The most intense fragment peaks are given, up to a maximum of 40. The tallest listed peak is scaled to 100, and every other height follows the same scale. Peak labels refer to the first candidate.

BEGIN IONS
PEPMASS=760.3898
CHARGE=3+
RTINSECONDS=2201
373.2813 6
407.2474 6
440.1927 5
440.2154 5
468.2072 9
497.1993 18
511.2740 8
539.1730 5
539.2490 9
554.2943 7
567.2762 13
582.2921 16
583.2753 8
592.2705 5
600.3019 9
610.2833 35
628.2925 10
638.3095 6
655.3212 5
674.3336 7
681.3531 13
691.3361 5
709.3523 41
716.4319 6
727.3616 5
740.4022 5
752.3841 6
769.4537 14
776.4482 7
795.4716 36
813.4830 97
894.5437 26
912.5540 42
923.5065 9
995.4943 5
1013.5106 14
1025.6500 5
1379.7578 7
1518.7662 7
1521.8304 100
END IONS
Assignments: [(511.27, "y5"), (674.33, "y6"), (1013.51, "y9"), (776.45, "b8"), (923.51, "b9"), (995.49, "y9-18")]
First choice: AILAAHQAFLDDPELYAGAHR (confidence 90%)
Calculated monoisotopic mass: 2278.1495 Da
Precursor error: -0.8 ppm
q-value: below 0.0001
Precursor neutral mass: 2278.148 Da

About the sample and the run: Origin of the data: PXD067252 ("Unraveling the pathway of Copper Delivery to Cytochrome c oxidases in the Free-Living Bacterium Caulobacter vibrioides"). The sample originates from Caulobacter vibrioides NA1000. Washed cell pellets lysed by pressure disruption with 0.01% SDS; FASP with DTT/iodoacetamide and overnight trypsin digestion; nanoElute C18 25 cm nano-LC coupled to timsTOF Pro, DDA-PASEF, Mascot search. Recorded for this sample: strain: NA1000; material: whole cells. Proteolytic enzyme: trypsin. MS used: timsTOF Pro.